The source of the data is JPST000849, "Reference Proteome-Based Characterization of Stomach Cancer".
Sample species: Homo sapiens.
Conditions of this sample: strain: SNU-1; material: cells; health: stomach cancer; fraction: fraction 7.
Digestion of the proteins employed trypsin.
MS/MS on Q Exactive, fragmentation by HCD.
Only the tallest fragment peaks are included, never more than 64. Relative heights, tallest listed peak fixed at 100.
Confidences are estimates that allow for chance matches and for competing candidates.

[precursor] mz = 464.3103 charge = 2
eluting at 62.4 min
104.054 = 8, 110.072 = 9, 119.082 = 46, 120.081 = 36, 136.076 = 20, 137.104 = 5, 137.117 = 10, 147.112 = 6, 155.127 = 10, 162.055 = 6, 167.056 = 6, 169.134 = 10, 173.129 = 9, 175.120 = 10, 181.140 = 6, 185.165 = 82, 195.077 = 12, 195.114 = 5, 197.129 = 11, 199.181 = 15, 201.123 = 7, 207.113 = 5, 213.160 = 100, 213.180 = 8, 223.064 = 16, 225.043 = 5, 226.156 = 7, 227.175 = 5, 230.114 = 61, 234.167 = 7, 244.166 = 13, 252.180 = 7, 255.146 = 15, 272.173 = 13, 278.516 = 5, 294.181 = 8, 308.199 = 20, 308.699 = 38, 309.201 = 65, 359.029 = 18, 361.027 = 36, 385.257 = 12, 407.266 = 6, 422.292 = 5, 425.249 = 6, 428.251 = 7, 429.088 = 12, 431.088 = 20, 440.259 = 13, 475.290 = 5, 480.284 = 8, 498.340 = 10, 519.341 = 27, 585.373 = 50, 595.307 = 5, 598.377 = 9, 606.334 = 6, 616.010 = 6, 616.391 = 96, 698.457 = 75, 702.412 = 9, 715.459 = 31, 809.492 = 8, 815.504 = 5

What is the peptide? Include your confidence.
IVVPPLPGK(+8)
Confidence: 0.99

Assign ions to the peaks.
137.117 is y1-18; 155.127 is y1; 169.134 is VP-28 internal; 185.165 is a2; 195.114 is PP internal; 197.129 is VP internal; 213.160 is b2; 294.181 is VPP internal; 308.199 is PPL internal; 308.699 is y6^2+; 309.201 is y3; 407.266 is VPPL internal; 519.341 is y5; 616.391 is y6; 698.457 is b7-18; 715.459 is y7

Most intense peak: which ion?
m/z: 213.160 | Ion: b2 | Description: the first 2 residues (IV), charge 1+

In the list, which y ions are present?
y1, y3, y5, y6 and y7.

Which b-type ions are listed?
b2.